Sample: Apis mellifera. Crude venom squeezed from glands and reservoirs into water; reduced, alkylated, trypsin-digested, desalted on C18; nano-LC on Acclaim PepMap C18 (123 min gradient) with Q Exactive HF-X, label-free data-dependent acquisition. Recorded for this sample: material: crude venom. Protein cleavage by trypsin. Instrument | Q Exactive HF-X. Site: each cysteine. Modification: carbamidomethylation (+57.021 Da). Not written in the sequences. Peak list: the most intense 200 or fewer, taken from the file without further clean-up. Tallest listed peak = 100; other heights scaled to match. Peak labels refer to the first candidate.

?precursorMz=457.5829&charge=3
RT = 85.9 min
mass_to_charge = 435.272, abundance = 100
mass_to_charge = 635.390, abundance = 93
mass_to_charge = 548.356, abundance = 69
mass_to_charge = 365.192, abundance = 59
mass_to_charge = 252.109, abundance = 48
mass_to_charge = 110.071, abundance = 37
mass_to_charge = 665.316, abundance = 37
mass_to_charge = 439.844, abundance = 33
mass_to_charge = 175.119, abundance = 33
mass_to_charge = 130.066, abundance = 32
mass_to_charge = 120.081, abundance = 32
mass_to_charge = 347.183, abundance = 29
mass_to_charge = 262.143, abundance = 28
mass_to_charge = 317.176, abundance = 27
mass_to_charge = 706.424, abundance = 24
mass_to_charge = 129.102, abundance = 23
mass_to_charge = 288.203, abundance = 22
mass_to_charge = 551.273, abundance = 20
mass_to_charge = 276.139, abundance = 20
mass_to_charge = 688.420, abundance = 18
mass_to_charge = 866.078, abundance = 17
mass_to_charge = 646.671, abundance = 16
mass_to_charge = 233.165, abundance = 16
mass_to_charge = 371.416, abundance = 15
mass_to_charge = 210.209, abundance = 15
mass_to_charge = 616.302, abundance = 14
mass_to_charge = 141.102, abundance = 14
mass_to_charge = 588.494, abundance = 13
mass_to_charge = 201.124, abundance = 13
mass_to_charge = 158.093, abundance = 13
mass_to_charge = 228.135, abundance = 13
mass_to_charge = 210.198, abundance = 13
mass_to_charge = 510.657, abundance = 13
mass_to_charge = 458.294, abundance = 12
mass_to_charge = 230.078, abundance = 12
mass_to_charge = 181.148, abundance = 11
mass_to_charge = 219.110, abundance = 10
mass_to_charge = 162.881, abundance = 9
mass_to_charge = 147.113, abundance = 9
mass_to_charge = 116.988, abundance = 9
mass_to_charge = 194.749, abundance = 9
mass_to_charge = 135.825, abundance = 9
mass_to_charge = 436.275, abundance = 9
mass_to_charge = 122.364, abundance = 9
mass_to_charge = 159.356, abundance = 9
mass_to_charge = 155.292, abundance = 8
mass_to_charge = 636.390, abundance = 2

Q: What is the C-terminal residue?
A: R (arginine).

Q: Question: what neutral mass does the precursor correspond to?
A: 1369.727 Da [(m/z − 1.00728) × 3].

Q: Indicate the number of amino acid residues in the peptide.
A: It contains 11 residues.

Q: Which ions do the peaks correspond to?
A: 110.071 (imm H), 120.081 (imm F), 158.093 (y1-NH3), 175.119 (y1), 201.124 (int(SL)), 228.135 (int(NL)), 252.109 (b2), 276.139 (b4^2+), 288.203 (y2), 347.183 (b3-H2O), 365.192 (b3), 435.272 (y3), 436.275 (y3 isotope), 548.356 (y4), 551.273 (b4), 635.390 (y5), 636.390 (y5 isotope), 665.316 (b5), 688.420 (y6-H2O), 706.424 (y6)

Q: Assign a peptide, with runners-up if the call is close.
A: HNLWNASLFLR (confidence 0.99)

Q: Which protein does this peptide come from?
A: Phospholipase A2 (LOC724436, A0A7M7LKE8), residues 87 to 97.

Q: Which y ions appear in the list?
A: y1, y2, y3, y4, y5 and y6.